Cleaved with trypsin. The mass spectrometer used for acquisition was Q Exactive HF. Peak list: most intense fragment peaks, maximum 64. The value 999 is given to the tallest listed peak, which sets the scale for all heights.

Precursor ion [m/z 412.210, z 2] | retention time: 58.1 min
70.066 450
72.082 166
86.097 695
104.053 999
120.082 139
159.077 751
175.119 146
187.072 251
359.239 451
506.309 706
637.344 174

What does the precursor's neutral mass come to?
Taking the proton mass 1.00728 off the m/z and then multiplying by 2 gives 822.405 Da.

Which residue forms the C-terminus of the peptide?
R = arginine.

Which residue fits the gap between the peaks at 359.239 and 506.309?
Gap of 147.070 observed, consistent with residue mass 147.068 for phenylalanine (F).

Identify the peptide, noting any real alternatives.
DAMFALR (99%)

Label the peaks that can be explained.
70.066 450 n/a
72.082 166 n/a
86.097 695 immonium L/I
104.053 999 immonium M
120.082 139 immonium F
159.077 751 a2
175.119 146 y1
187.072 251 b2
359.239 451 y3
506.309 706 y4
637.344 174 y5

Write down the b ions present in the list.
b2.